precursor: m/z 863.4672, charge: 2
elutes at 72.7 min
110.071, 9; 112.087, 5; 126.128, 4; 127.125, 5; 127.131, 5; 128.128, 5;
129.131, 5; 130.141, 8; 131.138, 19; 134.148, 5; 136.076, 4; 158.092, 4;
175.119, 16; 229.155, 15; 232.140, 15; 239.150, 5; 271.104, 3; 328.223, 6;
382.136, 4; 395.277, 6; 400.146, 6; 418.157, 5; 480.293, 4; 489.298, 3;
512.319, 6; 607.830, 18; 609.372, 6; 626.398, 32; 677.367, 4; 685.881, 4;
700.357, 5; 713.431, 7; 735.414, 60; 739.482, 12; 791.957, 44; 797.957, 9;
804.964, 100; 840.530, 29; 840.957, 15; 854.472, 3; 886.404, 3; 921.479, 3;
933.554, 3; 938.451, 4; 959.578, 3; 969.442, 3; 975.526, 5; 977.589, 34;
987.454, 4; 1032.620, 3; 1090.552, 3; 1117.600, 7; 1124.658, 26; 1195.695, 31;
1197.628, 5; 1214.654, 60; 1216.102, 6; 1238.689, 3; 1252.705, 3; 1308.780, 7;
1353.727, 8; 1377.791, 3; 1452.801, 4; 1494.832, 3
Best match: GGSSEIAFHTIPLIQR (confidence 99%)
Modifications: none
Explained intensity: 33%
Bond coverage: 8 of 15
Taxon: Mus musculus
Residues whose order the peaks leave open: G1-E5, P12-Q15
Peak identities: [(110.071, "imm. H"), (112.087, "imm. R-NH3"), (158.092, "y1-NH3"), (175.119, "y1"), (271.104, "b4-H2O"), (400.146, "b5-H2O"), (418.157, "b5"), (480.293, "y8-H2O²⁺"), (489.298, "y8²⁺"), (512.319, "y4-NH3"), (609.372, "y5-NH3"), (626.398, "y5"), (739.482, "y6"), (840.530, "y7"), (886.404, "b9"), (959.578, "y8-H2O"), (969.442, "b10-H2O"), (977.589, "y8"), (987.454, "b10"), (1124.658, "y9"), (1195.695, "y10"), (1308.780, "y11")]

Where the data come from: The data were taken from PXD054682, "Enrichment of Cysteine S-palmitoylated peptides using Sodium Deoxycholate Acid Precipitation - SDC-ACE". Species listed for the study: Acyrthosiphon pisum and Mus musculus. Carbonate membrane enrichment, NEM blocking of free cysteines, Lys-C/trypsin digestion, TMTpro labelling, SDC acid precipitation, DTT de-palmitoylation and iodoacetamide alkylation, high-pH RP fractionation into 20 fractions; nanoLC C18, Orbitrap Exploris 480, HCD. Sample conditions: material: tissue membrane protein fraction (pooled TMT mix of six tissues); tmt channels: kidney, heart, brain, liver, brown adipose tissue, white adipose tissue (2 replicates each), tissue mixture; extract: SDC-ACE enriched de-palmitoylated peptides; method: TMTpro labelling, high pH RP fractionation, Orbitrap Exploris 480, HCD; fraction: high pH fraction 01. The peptides come from proteins digested with trypsin. Frag. method: HCD.